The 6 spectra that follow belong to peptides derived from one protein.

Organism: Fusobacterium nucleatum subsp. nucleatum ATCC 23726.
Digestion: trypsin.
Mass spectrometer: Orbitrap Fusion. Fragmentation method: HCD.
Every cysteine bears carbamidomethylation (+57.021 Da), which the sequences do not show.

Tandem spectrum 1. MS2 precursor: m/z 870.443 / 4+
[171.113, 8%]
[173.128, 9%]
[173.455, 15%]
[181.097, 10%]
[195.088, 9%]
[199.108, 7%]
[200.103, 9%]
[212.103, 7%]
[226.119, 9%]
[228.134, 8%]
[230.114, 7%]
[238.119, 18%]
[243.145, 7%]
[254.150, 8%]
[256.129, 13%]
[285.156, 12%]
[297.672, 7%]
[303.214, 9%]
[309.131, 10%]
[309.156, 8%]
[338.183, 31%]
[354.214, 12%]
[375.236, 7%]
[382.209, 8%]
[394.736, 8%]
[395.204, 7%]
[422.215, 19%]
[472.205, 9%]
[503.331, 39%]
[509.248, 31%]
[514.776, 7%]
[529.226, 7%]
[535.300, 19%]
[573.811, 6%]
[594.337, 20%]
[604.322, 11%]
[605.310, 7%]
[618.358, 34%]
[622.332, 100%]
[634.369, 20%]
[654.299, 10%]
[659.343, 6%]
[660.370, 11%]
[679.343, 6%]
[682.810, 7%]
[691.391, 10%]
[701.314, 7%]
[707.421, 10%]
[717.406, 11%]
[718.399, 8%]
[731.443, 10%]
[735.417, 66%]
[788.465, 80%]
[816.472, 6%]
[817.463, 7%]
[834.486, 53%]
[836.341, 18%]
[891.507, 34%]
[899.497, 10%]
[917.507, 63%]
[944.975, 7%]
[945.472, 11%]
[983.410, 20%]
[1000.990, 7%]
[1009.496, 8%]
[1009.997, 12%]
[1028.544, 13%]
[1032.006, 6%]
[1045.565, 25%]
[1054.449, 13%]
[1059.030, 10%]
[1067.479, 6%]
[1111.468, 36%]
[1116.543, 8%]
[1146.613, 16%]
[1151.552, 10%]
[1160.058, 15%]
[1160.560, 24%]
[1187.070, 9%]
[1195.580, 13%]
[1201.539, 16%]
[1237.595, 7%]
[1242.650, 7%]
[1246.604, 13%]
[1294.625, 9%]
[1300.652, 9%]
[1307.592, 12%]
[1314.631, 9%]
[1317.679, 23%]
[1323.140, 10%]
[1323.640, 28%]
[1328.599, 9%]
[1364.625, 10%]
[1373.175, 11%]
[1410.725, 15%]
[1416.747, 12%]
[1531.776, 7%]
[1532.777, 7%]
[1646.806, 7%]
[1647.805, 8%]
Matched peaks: 171.113 [int(GL)], 173.128 [a2], 181.097 [int(PT-18)], 195.088 [int(HG)], 199.108 [int(PT)], 212.103 [int(TQ-18)], 228.134 [int(NI)], 230.114 [int(TQ)], 238.119 [int(GPT-18)], 243.145 [int(NK)], 254.150 [int(VGP)], 256.129 [int(GPT)], 285.156 [int(GNI)], 303.214 [y2], 309.131 [int(HGN)], 338.183 [b3], 394.736 [y7^2+], 395.204 [b4], 422.215 [int(HGNI)], 472.205 [int(PTASD)], 503.331 [y4], 509.248 [b5], 514.776 [y9-17^2+], 573.811 [y10^2+], 594.337 [a6], 604.322 [b6-18], 605.310 [b6-17], 618.358 [y5], 622.332 [b6], 659.343 [y12^2+], 707.421 [a7], 717.406 [b7-18], 731.443 [y6], 735.417 [b7], 788.465 [y7], 816.472 [b8-18], 817.463 [b8-17], 834.486 [b8], 891.507 [b9], 899.497 [y8-18], 917.507 [y8], 944.975 [y17^2+], 945.472 [y17^2+ 13C], 1000.990 [y18-17^2+], 1009.496 [y18^2+], 1009.997 [y18^2+ 13C], 1028.544 [y9-17], 1032.006 [b20^2+], 1045.565 [y9], 1059.030 [y19^2+], 1116.543 [y20^2+], 1146.613 [y10], 1151.552 [y21-17^2+], 1160.058 [y21^2+], 1160.560 [y21^2+ 13C], 1187.070 [y22-17^2+], 1195.580 [y22^2+], 1237.595 [y23-17^2+], 1242.650 [y11-18], 1294.625 [y24^2+], 1300.652 [y12-17], 1314.631 [y25-17^2+], 1317.679 [y12], 1323.140 [y25^2+], 1323.640 [y25^2+ 13C], 1416.747 [y13], 1531.776 [y14], 1532.777 [y14 13C], 1646.806 [y15], 1647.805 [y15 13C]
Putative IDs:
- TVHGNIIVGPTASDVENKDDVGNTQEGLDTVRK - near certain, 99%

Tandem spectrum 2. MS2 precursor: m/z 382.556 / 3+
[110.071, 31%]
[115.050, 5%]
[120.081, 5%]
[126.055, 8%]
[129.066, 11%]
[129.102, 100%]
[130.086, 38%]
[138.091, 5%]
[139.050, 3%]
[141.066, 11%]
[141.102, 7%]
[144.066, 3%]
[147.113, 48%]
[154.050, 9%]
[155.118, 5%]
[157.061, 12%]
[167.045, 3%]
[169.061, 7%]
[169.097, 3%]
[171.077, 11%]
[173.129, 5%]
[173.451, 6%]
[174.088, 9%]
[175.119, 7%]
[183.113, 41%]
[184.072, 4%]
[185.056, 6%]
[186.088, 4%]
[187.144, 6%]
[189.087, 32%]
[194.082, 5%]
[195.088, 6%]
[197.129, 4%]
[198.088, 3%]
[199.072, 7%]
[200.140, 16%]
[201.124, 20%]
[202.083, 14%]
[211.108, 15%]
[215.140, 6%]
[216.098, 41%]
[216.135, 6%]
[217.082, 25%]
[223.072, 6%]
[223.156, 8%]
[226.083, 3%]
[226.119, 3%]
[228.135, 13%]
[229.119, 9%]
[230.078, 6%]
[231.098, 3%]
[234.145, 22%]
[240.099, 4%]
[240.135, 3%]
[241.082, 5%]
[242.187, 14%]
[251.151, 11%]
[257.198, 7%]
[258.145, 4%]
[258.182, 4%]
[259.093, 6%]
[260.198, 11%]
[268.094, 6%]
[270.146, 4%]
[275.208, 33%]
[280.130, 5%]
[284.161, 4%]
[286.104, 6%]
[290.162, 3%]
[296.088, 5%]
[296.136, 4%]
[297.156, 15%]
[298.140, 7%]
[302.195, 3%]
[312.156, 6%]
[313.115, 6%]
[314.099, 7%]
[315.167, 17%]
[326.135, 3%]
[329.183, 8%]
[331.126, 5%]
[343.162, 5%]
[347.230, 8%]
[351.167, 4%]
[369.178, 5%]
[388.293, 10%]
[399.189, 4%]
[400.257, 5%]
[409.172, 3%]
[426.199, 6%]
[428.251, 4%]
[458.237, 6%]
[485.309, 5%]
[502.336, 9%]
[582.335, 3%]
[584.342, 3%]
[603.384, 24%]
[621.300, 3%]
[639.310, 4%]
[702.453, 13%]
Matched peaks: 129.102 [y1-18], 130.086 [y1-17], 147.113 [y1], 200.140 [a2], 211.108 [b2-17], 228.135 [b2], 257.198 [y2-18], 258.182 [y2-17], 275.208 [y2], 297.156 [b3-18], 298.140 [b3-17], 302.195 [y5^2+], 313.115 [int(NSE-18)], 315.167 [b3], 329.183 [int(TNI)], 331.126 [int(NSE)], 388.293 [y3], 426.199 [b4-18], 428.251 [int(VTNI)], 485.309 [y4-17], 502.336 [y4], 603.384 [y5], 702.453 [y6]
Putative IDs:
- LNSEVTNIKK - near certain, 99%

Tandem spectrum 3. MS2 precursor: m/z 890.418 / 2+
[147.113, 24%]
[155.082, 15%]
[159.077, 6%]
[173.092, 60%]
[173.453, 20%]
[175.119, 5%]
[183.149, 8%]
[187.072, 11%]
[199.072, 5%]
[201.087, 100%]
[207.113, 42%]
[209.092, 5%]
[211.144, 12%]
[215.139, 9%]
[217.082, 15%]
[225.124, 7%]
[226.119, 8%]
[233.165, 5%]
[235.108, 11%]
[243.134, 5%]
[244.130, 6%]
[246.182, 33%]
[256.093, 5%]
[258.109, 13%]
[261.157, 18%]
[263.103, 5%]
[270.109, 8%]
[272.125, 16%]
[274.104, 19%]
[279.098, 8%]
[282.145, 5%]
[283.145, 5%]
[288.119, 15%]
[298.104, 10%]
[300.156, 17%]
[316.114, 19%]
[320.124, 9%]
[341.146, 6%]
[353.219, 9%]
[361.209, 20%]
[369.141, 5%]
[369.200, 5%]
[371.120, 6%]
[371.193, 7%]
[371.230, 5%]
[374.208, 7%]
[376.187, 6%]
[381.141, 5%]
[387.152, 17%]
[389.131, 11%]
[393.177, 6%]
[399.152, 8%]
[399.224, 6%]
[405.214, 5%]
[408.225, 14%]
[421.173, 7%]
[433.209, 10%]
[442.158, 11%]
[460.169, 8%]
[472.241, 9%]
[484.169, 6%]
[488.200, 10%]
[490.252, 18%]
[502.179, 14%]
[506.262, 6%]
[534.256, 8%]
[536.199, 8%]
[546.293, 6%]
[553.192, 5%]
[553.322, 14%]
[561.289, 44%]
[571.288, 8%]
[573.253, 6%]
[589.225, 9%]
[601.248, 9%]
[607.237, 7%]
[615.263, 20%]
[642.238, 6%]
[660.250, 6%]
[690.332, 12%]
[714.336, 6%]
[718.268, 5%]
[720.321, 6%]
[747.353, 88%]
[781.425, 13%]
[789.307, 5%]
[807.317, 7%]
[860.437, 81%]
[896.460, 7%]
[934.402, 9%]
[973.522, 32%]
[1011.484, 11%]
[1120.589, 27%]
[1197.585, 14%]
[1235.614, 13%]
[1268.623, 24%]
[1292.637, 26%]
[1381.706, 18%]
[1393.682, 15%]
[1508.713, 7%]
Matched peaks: 147.113 [y1], 159.077 [int(TG)], 173.092 [a2], 187.072 [int(AD)], 199.072 [int(DT-18)], 201.087 [b2], 217.082 [int(DT)], 235.108 [int(DF-28)], 244.130 [a3], 246.182 [y2], 256.093 [int(DTG-18)], 258.109 [int(GEA)], 263.103 [int(DF)], 270.109 [int(ADT-18)], 272.125 [b3], 274.104 [int(DTG)], 288.119 [int(ADT)], 298.104 [int(EAD-18)], 316.114 [int(EAD)], 320.124 [int(GDF)], 361.209 [y3], 369.141 [b4-18], 371.193 [int(LGEA)], 376.187 [int(DFI)], 387.152 [b4], 389.131 [int(DTGD)], 421.173 [int(TGDF)], 433.209 [int(GDFI)], 472.241 [y4-18], 488.200 [b5], 490.252 [y4], 561.289 [y5], 642.238 [b7-18], 660.250 [b7], 690.332 [y6], 747.353 [y7], 789.307 [b8-18], 807.317 [b8], 860.437 [y8], 973.522 [y9], 1120.589 [y10], 1235.614 [y11], 1292.637 [y12], 1393.682 [y13], 1508.713 [y14]
Putative IDs:
- AEADTGDFILGEAEDVK - near certain, 99%
Another precursor seems to contribute: EIGVIASVDEVDAIGHR [z=2] - 175.119 [y1], 243.134 [b2], 300.156 [b3], 369.200 [y3], 399.224 [b4], 553.322 [y5], 896.460 [y8], 1011.484 [y9], 1197.585 [y11], 1268.623 [y12], 1381.706 [y13]

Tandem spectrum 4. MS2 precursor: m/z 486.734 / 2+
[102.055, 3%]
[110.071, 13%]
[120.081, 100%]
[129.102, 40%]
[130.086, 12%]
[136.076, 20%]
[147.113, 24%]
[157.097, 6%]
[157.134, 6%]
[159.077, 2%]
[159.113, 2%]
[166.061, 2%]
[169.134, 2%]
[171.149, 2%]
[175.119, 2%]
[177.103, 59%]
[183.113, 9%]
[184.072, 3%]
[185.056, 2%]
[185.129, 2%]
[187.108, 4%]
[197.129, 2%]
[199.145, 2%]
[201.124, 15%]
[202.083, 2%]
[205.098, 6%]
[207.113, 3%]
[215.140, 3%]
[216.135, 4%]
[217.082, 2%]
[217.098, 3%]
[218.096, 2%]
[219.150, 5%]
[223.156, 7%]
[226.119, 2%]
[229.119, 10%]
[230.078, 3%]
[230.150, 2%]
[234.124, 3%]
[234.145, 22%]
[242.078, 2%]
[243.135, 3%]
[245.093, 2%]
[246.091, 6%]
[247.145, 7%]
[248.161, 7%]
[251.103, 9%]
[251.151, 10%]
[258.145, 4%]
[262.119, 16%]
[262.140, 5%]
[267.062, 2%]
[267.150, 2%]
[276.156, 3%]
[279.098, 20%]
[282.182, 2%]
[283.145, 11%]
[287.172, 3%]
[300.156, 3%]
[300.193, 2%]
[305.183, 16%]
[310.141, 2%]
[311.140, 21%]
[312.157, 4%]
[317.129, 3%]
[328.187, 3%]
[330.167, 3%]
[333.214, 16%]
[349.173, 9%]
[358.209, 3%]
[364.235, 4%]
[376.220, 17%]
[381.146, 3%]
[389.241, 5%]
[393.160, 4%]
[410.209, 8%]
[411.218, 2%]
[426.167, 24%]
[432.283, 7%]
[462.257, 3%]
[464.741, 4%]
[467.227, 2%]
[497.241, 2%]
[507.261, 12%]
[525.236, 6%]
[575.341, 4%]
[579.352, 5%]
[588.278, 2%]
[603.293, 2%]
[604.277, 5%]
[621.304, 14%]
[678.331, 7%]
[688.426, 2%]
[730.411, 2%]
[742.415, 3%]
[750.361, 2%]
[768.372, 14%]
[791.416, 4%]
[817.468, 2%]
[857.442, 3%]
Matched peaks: 120.081 [Imm-F], 129.102 [y1-18], 130.086 [y1-17], 147.113 [y1], 177.103 [a2], 205.098 [b2], 230.150 [y2-18], 248.161 [y2], 287.172 [y3-18], 305.183 [y3], 317.129 [int(NMA)], 358.209 [y4-18], 376.220 [y4], 393.160 [int(FNM)], 507.261 [y5], 603.293 [y6-18], 604.277 [y6-17], 621.304 [y6], 750.361 [y7-18], 768.372 [y7]
Putative IDs:
- GFFNMAGTK - near certain, 99%
Another precursor seems to contribute: IDYFVVSK [z=2] - 229.119 [b2], 234.145 [y2], 333.214 [y3], 432.283 [y4], 579.352 [y5], 742.415 [y6], 857.442 [y7]

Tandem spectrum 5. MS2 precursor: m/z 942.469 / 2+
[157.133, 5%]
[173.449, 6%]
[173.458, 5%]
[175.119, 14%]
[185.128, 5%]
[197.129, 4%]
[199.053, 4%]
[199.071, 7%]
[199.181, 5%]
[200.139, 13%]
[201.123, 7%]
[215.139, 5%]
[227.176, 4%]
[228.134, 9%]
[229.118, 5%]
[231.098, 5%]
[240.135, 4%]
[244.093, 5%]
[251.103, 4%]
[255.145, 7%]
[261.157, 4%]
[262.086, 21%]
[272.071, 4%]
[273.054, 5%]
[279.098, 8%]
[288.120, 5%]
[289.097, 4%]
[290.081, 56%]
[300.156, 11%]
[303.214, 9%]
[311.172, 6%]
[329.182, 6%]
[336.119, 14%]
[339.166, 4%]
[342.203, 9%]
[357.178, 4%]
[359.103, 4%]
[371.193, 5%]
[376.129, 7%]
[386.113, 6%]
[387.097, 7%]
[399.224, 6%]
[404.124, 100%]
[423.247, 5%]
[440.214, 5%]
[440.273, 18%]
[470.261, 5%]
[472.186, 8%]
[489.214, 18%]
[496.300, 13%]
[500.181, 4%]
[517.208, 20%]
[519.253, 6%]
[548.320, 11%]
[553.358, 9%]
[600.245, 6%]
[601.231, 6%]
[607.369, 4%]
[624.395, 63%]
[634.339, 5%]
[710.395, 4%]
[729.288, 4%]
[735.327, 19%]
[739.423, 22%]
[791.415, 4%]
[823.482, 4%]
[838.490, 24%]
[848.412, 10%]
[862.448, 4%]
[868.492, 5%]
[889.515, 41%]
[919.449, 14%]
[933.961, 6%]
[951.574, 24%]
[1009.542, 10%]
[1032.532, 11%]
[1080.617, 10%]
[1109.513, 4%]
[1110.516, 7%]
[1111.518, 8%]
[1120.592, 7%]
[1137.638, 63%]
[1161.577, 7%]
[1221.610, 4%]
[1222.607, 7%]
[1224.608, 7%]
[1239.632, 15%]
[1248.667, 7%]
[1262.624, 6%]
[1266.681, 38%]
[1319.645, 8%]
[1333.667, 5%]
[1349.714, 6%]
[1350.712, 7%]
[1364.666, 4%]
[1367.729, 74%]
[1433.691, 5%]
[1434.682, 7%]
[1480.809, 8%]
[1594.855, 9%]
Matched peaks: 157.133 [int(AI-28)], 185.128 [int(AI)], 197.129 [int(IT-18)], 200.139 [int(NI-28)], 215.139 [int(IT)], 228.134 [int(NI)], 231.098 [int(TE)], 244.093 [int(EN)], 262.086 [a2], 272.071 [b2-18], 288.120 [int(TEG)], 290.081 [b2], 300.156 [int(GEI)], 303.214 [y2], 311.172 [int(NIT-18)], 329.182 [int(NIT)], 339.166 [int(ENI-18)], 342.203 [int(EIV)], 357.178 [int(ENI)], 376.129 [a3], 386.113 [b3-18], 387.097 [b3-17], 399.224 [int(GEIV)], 404.124 [b3], 423.247 [y3-17], 440.273 [y3], 489.214 [a4], 500.181 [b4-17], 517.208 [b4], 553.358 [y4], 600.245 [b5-18], 601.231 [b5-17], 607.369 [y5-17], 624.395 [y5], 729.288 [b6-18], 739.423 [y6], 838.490 [y7], 862.448 [y15^2+], 933.961 [precursor-17^2+], 951.574 [y8], 1080.617 [y9], 1137.638 [y10], 1248.667 [y11-18], 1266.681 [y11], 1349.714 [y12-18], 1350.712 [y12-17], 1367.729 [y12], 1480.809 [y13], 1594.855 [y14]
Putative IDs:
- CENITEGEIVDAIHRK - near certain, 99%

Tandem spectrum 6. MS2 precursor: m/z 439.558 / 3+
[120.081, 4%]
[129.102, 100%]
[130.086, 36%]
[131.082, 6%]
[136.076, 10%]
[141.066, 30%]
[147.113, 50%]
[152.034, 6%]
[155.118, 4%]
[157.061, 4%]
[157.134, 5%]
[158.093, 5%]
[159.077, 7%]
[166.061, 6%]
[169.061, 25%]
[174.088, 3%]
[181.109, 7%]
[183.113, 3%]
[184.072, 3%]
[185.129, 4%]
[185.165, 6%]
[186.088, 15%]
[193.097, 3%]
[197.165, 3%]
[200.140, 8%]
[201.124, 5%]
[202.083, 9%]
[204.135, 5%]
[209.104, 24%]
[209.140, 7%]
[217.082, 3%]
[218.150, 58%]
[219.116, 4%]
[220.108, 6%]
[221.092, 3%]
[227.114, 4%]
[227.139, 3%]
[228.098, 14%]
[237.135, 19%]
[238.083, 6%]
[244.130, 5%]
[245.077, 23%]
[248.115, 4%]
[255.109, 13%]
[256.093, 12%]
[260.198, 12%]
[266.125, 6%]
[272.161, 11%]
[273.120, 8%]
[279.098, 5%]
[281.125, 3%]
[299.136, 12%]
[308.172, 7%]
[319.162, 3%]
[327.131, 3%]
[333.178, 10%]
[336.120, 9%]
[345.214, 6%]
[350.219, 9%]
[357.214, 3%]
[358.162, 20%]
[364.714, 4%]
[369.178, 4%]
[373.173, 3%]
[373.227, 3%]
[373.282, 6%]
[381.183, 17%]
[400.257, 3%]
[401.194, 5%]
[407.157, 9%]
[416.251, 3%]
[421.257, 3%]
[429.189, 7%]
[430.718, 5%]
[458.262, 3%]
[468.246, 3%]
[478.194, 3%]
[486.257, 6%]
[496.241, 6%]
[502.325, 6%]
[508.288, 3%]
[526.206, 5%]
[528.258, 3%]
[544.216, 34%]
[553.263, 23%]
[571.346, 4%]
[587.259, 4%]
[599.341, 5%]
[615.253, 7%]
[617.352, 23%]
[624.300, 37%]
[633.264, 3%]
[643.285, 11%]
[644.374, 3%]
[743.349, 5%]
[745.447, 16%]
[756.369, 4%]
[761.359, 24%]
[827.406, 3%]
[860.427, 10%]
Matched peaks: 129.102 [y1-18], 130.086 [y1-17], 136.076 [Imm-Y], 147.113 [y1], 158.093 [a2], 169.061 [b2-17], 186.088 [b2], 200.140 [y2-18], 201.124 [y2-17], 218.150 [y2], 255.109 [b3-18], 256.093 [b3-17], 266.125 [int(HAG)], 272.161 [int(SAI)], 273.120 [b3], 308.172 [int(VHA)], 327.131 [b4-17], 333.178 [y3], 336.120 [int(GYD)], 350.219 [int(IVH)], 381.183 [y7^2+], 407.157 [int(AGYD)], 421.257 [int(AIVH)], 429.189 [int(HAGY)], 430.718 [y8^2+], 496.241 [y4], 553.263 [y5], 624.300 [y6], 743.349 [y7-18], 761.359 [y7], 860.427 [y8]
Putative IDs:
- ANSAIVHAGYDAK - near certain, 99%
Another precursor seems to contribute: MKDELLK [z=2] - 260.198 [y2], 373.282 [y3], 502.325 [y4], 617.352 [y5], 745.447 [y6]

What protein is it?
FAD dependent oxidoreductase (glpO, D5RC44).

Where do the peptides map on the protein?
ANSAIVHAGYDAK (65-77), LNSEVTNIKK (190-199), TVHGNIIVGPTASDVENKDDVGNTQEGLDTVRK (279-311), AEADTGDFILGEAEDVK (334-350), GFFNMAGTK (351-359), CENITEGEIVDAIHRK (424-439).

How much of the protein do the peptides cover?
Sequence coverage is 20% (98 of 498 residues).